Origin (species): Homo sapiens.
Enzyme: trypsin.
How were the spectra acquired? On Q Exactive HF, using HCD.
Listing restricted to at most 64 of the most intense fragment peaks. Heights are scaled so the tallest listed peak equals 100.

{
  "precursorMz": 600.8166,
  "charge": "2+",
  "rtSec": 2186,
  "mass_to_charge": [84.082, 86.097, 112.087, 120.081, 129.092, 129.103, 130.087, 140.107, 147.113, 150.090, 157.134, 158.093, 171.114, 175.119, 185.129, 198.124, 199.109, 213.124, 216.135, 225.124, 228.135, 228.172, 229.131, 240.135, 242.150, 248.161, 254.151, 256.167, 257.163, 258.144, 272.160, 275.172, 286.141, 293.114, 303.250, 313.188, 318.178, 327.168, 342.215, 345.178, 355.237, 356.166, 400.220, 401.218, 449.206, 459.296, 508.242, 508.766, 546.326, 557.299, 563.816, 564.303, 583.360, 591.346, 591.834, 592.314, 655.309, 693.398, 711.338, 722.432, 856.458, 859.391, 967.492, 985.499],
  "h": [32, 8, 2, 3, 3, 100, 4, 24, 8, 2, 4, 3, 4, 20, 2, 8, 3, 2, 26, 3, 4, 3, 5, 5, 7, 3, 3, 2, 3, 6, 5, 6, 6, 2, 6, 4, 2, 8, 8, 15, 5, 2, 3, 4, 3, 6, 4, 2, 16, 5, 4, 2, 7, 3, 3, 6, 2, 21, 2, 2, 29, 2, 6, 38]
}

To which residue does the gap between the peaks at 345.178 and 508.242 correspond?
Subtraction gives 163.064, which matches the residue mass of tyrosine (Y) (163.063).

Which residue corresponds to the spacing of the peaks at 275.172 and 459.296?
The residue mass of lysine (K) with propionylation is 184.121, which matches the gap of 184.124.

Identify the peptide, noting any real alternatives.
SKEYFSK[Propionyl]QK
Confidence: 0.90

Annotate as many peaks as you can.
{"y(1)+ +K": 147.113, "y(2)+ +Q": 275.172, "y(3)+ +K[Propionyl]": 459.296, "y(4)+ +S": 546.326, "y(5)+ +F": 693.398, "y(6)+ +Y": 856.458, "y(7)+ +E": 985.499, "y(8)++ +K": 557.299, "b(2)+ +SK": 216.135, "b(3)+ +E": 345.178, "b(4)+ +Y": 508.242, "b(5)+ +F": 655.309, "y(1)-H2O+": 129.103, "y(1)-NH3+": 130.087, "y(2)-H2O+": 257.163, "y(2)-NH3+": 258.144, "y(7)-H2O+": 967.492, "b(2)-H2O+": 198.124, "b(2)-NH3+": 199.109, "b(3)-H2O+": 327.168, "internal SK[Propionyl]-H2O": 254.151, "internal SK[Propionyl]": 272.160, "internal EY": 293.114, "internal K[Propionyl]Q": 313.188, "internal SK[Propionyl]Q": 400.220, "immonium K-NH3": 84.082, "immonium F": 120.081}